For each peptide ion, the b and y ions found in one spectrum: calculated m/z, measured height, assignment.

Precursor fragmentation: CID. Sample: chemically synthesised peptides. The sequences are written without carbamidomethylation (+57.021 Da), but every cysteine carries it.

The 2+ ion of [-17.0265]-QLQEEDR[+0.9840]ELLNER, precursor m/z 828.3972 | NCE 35
* 304.162 | 27 y2
* 353.182 | 14 b3
* 418.204 | 97 y3
* 442.193 | 6 b7++
* 465.754 | 24 y7++
* 482.225 | 5 b4
* 506.715 | 5 b8++
* 523.267 | 63 y8++
* 531.289 | 71 y4
* 563.257 | 3 b9++
* 587.789 | 62 y9++
* 611.267 | 45 b5
* 644.373 | 70 y5
* 652.310 | 62 y10++
* 676.820 | 21 b11++
* 716.339 | 10 y11++
* 726.294 | 19 b6
* 741.341 | 14 b12++
* 773.415 | 100 y6
* 883.379 | 37 b7
* 930.500 | 22 y7
* 1012.422 | 64 b8
* 1045.527 | 19 y8
* 1125.506 | 68 b9
* 1174.570 | 16 y9
* 1238.590 | 32 b10
* 1303.612 | 11 y10
* 1352.633 | 7 b11
* 1481.675 | 29 b12

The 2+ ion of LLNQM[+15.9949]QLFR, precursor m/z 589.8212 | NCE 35
* 175.119 | 5 y1
* 227.175 | 8 b2
* 322.187 | 26 y2
* 341.218 | 4 b3
* 419.716 | 3 y6++
* 435.271 | 11 y3
* 469.277 | 5 b4
* 476.737 | 100 y7++
* 533.279 | 19 y8++
* 563.330 | 15 y4
* 616.312 | 4 b5
* 710.365 | 22 y5
* 744.371 | 5 b6
* 838.424 | 17 y6
* 857.455 | 10 b7
* 952.467 | 47 y7
* 1004.523 | 8 b8

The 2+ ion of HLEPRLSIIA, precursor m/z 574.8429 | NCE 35
* 203.139 | 3 y2
* 251.150 | 37 b2
* 317.177 | 1 b5++
* 336.724 | 1 y6++
* 373.719 | 1 b6++
* 380.193 | 19 b3
* 385.250 | 2 y7++
* 403.255 | 1 y4
* 417.235 | 9 b7++
* 449.771 | 1 y8++
* 473.777 | 33 b8++
* 477.246 | 3 b4
* 506.314 | 4 y9++
* 516.339 | 16 y5
* 530.319 | 100 b9++
* 633.347 | 5 b5
* 672.440 | 4 y6
* 746.431 | 6 b6
* 769.493 | 66 y7
* 833.463 | 5 b7
* 898.536 | 72 y8
* 946.547 | 28 b8
* 1011.620 | 26 y9
* 1059.631 | 1 b9

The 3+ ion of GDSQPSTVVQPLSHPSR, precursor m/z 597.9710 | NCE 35
* 260.088 | 1 b3
* 388.146 | 3 b4
* 397.219 | 2 y7++
* 510.783 | 3 y9++
* 560.317 | 2 y10++
* 610.841 | 2 y11++
* 654.357 | 2 y12++
* 702.883 | 100 y13++
* 766.913 | 2 y14++
* 810.429 | 3 y15++

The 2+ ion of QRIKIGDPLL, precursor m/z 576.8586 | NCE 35
* 245.186 | 4 y2
* 285.167 | 4 b2
* 342.239 | 41 y3
* 348.729 | 1 b6++
* 398.251 | 5 b3
* 406.243 | 7 b7++
* 454.769 | 6 b8++
* 457.266 | 2 y4
* 511.311 | 62 b9++
* 512.829 | 6 y9++
* 514.287 | 4 y5
* 526.346 | 10 b4
* 627.371 | 5 y6
* 639.430 | 9 b5
* 696.452 | 3 b6
* 755.466 | 2 y7
* 811.478 | 100 b7
* 868.550 | 3 y8
* 908.531 | 1 b8

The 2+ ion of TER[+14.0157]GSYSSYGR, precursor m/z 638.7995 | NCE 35
* 231.098 | 8 b2
* 232.140 | 3 y2
* 366.669 | 1 y6++
* 395.204 | 5 y3
* 401.214 | 8 b3
* 410.185 | 2 y7++
* 441.701 | 2 b8++
* 458.236 | 3 b4
* 482.236 | 9 y4
* 523.754 | 100 y9++
* 545.268 | 3 b5
* 551.744 | 4 b10++
* 569.268 | 15 y5
* 588.276 | 6 y10++
* 708.331 | 10 b6
* 732.331 | 15 y6
* 795.363 | 10 b7
* 819.363 | 15 y7
* 876.385 | 80 y8
* 882.395 | 18 b8
* 1045.458 | 18 b9
* 1046.501 | 5 y9
* 1102.480 | 21 b10

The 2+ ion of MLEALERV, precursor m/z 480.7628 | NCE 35
* 245.132 | 40 b2
* 274.187 | 8 y2
* 358.701 | 2 y6++
* 374.174 | 21 b3
* 403.230 | 29 y3
* 415.243 | 5 y7++
* 422.223 | 53 b7++
* 445.212 | 17 b4
* 516.314 | 28 y4
* 558.296 | 13 b5
* 587.351 | 45 y5
* 687.338 | 4 b6
* 716.394 | 100 y6
* 829.478 | 11 y7
* 843.439 | 6 b7

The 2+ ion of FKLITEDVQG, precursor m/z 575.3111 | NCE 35
* 204.098 | 14 y2
* 276.171 | 16 b2
* 302.197 | 1 b5++
* 303.166 | 4 y3
* 389.255 | 8 b3
* 418.193 | 11 y4
* 424.232 | 3 b7++
* 473.766 | 20 b8++
* 502.339 | 100 b4
* 537.795 | 59 b9++
* 547.236 | 58 y5
* 603.386 | 24 b5
* 648.284 | 66 y6
* 732.429 | 33 b6
* 761.368 | 7 y7
* 847.456 | 13 b7
* 874.452 | 10 y8
* 946.524 | 55 b8
* 1002.547 | 13 y9

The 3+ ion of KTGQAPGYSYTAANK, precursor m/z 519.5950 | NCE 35
* 243.637 | 3 b5++
* 261.156 | 7 y2
* 292.164 | 3 b6++
* 320.674 | 3 b7++
* 332.193 | 21 y3
* 334.174 | 14 y6++
* 377.690 | 28 y7++
* 402.206 | 28 b8++
* 403.230 | 41 y4
* 415.230 | 10 b4
* 445.722 | 21 b9++
* 459.222 | 14 y8++
* 486.267 | 31 b5
* 487.733 | 21 y9++
* 504.278 | 100 y5
* 527.254 | 14 b10++
* 536.259 | 34 y10++
* 571.777 | 10 y11++
* 577.777 | 34 b11++
* 613.296 | 10 b12++
* 640.341 | 21 b7
* 648.815 | 21 b13++
* 664.318 | 7 y13++
* 667.341 | 41 y6
* 705.836 | 10 b14++
* 714.841 | 10 y14++
* 754.373 | 38 y7
* 803.405 | 28 b8
* 890.437 | 10 b9